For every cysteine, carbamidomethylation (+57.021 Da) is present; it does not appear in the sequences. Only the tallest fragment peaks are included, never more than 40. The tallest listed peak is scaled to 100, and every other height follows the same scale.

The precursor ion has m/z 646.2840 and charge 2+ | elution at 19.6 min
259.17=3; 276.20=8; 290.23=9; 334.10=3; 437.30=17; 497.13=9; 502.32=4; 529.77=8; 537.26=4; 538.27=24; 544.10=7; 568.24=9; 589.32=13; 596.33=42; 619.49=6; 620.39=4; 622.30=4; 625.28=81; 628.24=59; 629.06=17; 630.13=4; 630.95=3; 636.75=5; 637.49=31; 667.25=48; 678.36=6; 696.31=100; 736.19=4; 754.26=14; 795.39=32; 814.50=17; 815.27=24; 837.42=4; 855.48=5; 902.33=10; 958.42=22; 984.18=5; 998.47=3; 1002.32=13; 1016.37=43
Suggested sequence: FQNSYDGDFAK
Estimated probability: 90%
Monoisotopic mass: 1290.5517 Da
Bond coverage: 4 of 10
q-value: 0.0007
Source protein: Methyl-accepting chemotaxis protein I (tsr, A0A136WDW7)
Order not fixed by the main ion series: F1-Q2, Y5-D6, G7-K11
Peak labels: b2-NH3 259.17, b2 276.20, y5 537.26, b5-H2O 622.30, precursor-H2O^2+ 637.49, y7 815.27, y8 902.33, y9-H2O 998.47, y9 1016.37

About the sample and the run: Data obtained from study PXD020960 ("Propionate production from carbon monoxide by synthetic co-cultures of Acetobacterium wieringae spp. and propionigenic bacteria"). Species in the dataset: Acetobacterium wieringae and Anaerotignum neopropionicum DSM 3847. Sample details: strain: Acetobacterium wieringae strain JM + Anaerotignum neopropionicum DSM 3847; material: cell pellet; treatment: carbon monoxide with 20 mM acetate; medium: basal medium with 1 mM formate, 0.1 g/L yeast extract, 20 mM acetate, CO/N2/CO2 (50:30:20) headspace; time: day 4; extract: SDS lysate, in-gel trypsin digest; fraction: gel slice 2. Digestion was done with trypsin. MS/MS on LTQ Orbitrap, fragmentation by CID. MS2 resolution: low (0.5 m/z tolerance).